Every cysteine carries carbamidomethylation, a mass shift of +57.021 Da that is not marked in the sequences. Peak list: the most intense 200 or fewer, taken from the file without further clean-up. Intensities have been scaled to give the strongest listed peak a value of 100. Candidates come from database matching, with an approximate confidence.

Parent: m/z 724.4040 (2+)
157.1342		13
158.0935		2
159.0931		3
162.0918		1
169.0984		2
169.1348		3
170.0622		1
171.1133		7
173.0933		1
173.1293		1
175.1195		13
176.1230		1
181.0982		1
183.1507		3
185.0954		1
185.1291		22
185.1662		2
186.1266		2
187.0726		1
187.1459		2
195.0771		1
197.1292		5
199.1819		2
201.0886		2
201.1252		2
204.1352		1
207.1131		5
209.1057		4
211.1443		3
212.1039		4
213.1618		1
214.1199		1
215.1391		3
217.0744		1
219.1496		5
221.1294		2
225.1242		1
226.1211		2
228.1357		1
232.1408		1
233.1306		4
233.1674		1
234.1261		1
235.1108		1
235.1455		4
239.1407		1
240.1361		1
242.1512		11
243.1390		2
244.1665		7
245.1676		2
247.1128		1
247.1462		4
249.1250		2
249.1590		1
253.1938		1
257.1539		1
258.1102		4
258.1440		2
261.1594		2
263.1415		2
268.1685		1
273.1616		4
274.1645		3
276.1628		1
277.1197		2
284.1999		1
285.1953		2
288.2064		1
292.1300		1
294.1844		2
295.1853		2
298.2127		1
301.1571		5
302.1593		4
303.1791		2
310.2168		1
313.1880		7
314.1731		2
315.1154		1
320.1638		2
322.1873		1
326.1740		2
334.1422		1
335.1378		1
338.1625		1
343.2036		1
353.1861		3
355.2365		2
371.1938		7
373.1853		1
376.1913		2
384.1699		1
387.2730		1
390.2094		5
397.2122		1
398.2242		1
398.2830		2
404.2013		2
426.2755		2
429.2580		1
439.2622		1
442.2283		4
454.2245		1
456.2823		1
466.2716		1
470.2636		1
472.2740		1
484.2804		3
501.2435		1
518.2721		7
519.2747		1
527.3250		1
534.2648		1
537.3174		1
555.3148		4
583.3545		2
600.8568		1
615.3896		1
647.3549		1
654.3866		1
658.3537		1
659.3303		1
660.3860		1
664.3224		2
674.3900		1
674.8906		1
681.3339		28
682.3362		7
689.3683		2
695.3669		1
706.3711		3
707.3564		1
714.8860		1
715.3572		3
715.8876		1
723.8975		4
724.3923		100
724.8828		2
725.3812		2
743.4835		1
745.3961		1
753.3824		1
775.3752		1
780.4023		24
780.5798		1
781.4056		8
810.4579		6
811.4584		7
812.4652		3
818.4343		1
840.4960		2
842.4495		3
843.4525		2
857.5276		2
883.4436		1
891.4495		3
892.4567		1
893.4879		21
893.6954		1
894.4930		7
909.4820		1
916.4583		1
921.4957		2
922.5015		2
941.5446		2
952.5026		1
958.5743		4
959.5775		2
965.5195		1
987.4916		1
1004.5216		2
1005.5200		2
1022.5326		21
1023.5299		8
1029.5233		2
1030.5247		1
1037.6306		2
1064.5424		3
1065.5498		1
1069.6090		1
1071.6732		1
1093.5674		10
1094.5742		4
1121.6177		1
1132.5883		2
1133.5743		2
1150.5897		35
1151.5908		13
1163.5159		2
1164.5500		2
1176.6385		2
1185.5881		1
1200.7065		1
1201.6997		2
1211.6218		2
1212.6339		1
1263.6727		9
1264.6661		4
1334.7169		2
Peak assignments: 157.13 (a2), 158.09 (y1-17), 171.11 (int. LG), 173.09 (int. AE-28), 175.12 (y1), 176.12 (y1 M+1), 185.13 (b2), 185.17 (int. LV-28), 201.09 (int. AE), 213.16 (int. LV), 235.15 (int. VY-28), 242.15 (int. ALG), 258.11 (int. GAE), 263.14 (int. VY), 292.13 (int. YQ), 298.21 (b3), 303.18 (y3), 313.19 (int. ALGA), 314.17 (int. AEL), 355.24 (b4), 371.19 (int. LGAE), 373.19 (y4-17), 390.21 (y4), 426.28 (b5), 501.24 (y5-17), 518.27 (y5), 519.27 (y5 M+1), 555.31 (b6), 681.33 (y6), 682.34 (y6 M+1), 715.89 (parent-17^2), 780.40 (y7), 781.41 (y7 M+1), 893.49 (y8), 894.49 (y8 M+1), 1004.52 (y9-18), 1005.52 (y9-18 M+1), 1022.53 (y9), 1023.53 (y9 M+1), 1093.57 (y10), 1094.57 (y10 M+1), 1132.59 (y11-18), 1150.59 (y11), 1151.59 (y11 M+1), 1263.67 (y12), 1264.67 (y12 M+1), 1334.72 (y13)
Match: LALGAELVYQSGAR
Estimated probability: 90%
Could also be: nothing close
Calculated monoisotopic mass: 1446.7831 Da | Backbone bonds with an ion: 12 of 13 | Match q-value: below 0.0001 | Protein's organism: Bombyx mori | Neutral mass: 1446.793 Da

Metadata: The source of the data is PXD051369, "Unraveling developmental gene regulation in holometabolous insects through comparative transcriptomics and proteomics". Sample organism: Bombyx mori. The sample: material: whole animal; time: pupa, day 3 post-pupation; stage: pupa. Peptides were generated by digestion with trypsin. Fragmentation by HCD; spectra measured on Orbitrap Exploris 480.